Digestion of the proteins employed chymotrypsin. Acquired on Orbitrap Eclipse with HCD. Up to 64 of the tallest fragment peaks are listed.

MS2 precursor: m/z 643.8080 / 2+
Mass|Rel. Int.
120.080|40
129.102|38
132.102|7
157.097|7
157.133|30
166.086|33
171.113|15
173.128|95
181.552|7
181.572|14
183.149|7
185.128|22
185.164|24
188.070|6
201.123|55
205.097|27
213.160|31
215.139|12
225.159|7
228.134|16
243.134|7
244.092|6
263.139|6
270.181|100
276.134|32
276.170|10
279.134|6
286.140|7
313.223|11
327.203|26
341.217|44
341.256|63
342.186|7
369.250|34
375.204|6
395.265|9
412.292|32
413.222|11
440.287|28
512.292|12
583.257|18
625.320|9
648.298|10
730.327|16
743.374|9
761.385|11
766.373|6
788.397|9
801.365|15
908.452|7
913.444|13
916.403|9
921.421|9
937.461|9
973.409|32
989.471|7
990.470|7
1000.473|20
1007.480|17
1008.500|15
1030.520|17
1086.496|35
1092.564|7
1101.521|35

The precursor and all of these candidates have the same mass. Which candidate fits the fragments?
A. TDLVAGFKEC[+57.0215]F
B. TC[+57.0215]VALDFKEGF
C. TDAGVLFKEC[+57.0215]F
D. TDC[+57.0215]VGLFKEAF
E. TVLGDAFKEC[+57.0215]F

E, that is, TVLGDAFKEC[+57.0215]F. The matched b and y ions number 3 for A, 1 for B, 3 for C, 1 for D and 8 for E.

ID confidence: 99%
Explained peaks:
- imm(F), 120.080
- y1, 166.086
- a2, 173.128
- b2, 201.123
- GDA internal, 244.092
- VLG internal, 270.181
- LGD internal, 286.140
- y4, 583.257
- y5, 730.327
- y6, 801.365
- y7, 916.403
- y8, 973.409
- y9, 1086.496